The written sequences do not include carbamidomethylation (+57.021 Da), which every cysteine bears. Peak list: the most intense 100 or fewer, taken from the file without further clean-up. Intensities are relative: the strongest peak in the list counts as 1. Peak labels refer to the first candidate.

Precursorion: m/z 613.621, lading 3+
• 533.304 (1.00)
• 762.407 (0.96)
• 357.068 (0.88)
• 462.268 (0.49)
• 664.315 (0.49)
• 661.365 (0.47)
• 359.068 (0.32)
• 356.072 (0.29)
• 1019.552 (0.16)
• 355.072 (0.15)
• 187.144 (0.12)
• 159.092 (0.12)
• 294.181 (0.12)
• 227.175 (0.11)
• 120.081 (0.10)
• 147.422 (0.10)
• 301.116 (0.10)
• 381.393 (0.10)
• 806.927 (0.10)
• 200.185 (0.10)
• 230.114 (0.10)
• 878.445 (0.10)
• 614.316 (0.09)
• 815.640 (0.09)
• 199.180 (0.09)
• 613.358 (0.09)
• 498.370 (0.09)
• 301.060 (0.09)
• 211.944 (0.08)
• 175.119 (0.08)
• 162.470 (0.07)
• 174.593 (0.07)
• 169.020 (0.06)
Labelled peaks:
mz,ion
175.119,y1
462.268,y4
533.304,y5
661.365,y6
762.407,y7
1019.552,y10
230.114,internal-TQ
159.092,W immonium
Assignment: MDSNWWGSITQASTVR
Reliability: 90%
Elemental formula: C79H119N23O26S | Intensity explained: 46% | Backbone bonds with an ion: 6 of 15 | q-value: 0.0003

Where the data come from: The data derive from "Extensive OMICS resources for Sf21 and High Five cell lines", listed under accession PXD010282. Organisms in this study: Spodoptera frugiperda and Trichoplusia ni. Proteins were subjected to digestion with trypsin. The software merged each recognised isotope cluster into one peak at charge 1.